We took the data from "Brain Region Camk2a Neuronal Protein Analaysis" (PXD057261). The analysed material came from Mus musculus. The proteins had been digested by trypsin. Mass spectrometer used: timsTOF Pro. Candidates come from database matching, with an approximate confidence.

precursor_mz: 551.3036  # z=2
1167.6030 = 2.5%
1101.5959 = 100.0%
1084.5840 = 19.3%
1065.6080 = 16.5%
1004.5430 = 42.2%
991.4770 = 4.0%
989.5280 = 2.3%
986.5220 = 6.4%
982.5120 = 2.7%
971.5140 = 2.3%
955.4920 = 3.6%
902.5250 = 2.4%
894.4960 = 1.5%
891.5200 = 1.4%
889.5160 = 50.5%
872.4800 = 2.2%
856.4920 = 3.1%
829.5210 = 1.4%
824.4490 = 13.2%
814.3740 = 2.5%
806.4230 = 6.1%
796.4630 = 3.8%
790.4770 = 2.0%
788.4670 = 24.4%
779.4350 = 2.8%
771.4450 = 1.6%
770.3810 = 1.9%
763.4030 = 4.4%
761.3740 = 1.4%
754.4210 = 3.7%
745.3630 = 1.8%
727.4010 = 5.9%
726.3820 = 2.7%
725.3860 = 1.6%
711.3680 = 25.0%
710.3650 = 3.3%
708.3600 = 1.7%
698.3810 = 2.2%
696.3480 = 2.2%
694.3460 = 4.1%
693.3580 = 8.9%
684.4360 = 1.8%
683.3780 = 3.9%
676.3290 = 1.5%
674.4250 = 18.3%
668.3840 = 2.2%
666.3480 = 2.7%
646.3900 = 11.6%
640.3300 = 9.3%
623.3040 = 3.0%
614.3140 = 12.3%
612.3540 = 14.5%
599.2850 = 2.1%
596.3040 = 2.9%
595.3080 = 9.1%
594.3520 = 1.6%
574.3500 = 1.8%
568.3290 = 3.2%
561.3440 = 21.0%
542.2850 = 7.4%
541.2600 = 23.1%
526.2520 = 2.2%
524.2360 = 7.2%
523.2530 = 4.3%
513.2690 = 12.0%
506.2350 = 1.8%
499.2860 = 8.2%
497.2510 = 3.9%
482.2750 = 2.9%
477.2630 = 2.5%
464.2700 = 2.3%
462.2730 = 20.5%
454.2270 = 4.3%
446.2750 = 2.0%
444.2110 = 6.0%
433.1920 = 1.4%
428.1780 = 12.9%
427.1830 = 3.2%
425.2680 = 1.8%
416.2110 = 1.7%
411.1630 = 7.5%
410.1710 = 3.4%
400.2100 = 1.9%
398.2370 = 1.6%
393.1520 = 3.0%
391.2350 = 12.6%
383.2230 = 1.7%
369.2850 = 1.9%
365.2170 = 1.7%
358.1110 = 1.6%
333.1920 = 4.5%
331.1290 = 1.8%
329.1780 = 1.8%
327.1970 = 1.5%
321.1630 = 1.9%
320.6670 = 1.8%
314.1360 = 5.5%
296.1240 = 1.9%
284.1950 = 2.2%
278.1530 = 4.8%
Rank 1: PDTNLVALMK - almost certain
Modified residues: none; Mass error: +2.4 ppm; Matched intensity: 64%; Backbone bonds with an ion: 9 of 9; Measured neutral mass: 1100.593 Da; Stretches of unproven order: none
Marked peaks: y2 278.1530, int. LVA 284.1950, b3-H2O 296.1240, b3 314.1360, y3 391.2350, int. NLVA 398.2370, b4-H2O 410.1710, b4 428.1780, int. DTNL 444.2110, y4 462.2730, a5 513.2690, b5-H2O 523.2530, b5-NH3 524.2360, b5 541.2600, y5 561.3440, b6-NH3 623.3040, b6 640.3300, y6 674.4250, b7-H2O 693.3580, b7-NH3 694.3460, b7 711.3680, y7-NH3 771.4450, y7 788.4670, b8 824.4490, y8-NH3 872.4800, y8 889.5160, b9 955.4920, y9-H2O 986.5220, y9 1004.5430, precursor 1101.5959